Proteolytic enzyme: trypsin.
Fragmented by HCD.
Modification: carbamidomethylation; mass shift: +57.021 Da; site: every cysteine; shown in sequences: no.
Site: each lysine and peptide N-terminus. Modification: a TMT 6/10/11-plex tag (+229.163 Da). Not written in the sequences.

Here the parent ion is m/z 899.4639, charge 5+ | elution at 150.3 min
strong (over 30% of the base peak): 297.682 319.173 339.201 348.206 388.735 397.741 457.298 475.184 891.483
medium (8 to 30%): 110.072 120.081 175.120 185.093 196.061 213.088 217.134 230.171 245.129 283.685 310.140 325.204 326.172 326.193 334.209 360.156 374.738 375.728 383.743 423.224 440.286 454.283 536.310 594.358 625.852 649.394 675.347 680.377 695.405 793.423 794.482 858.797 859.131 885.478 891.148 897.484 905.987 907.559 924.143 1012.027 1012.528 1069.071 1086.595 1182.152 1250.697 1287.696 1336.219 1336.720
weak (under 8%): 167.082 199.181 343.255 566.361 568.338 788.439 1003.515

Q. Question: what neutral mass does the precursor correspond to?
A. Evaluating 5 × (m/z − 1.00728) gives 4492.283 Da.

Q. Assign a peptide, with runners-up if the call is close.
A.
1) INHTVILDDPFDDPPDLLIPDRS(+79.97)PEPTKEQLDSGR (confidence 0.98)

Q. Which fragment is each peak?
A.
110.07: imm H
120.08: imm F
175.12: y1+
185.09: int. DP-CO
213.09: int. DP
217.13: int. PF-CO
230.17: whole tag
245.13: int. PF
297.68: b3++
310.14: int. DPP
319.17: y3+
326.17: int. PDL
339.20: b4-H2O++
343.26: b1+
348.21: b4++
360.16: int. DPF
388.74: b5-H2O++
397.74: b5++
423.22: int. PPDL
454.28: b6++
457.30: b2+
475.18: int. DDPF
536.31: int. PPDLL
566.36: a3+
568.34: b8++
594.36: b3+
625.85: b9++
649.39: int. PPDLLI
675.35: y6+
680.38: y10++
695.41: b4+
793.42: y12++
905.99: y14-H3PO4++
907.56: b6+
1012.03: y16-H3PO4++
1012.53: y16-H3PO4++ M+1
1250.70: b9+
1287.70: y21-H3PO4++
1336.22: y22-H3PO4++
1336.72: y22-H3PO4++ M+1

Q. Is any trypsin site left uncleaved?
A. 2 missed: after R22 and K28.

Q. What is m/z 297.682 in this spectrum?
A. At m/z 297.682: b3++, corresponding to the first 3 residues (INH), charge 2+.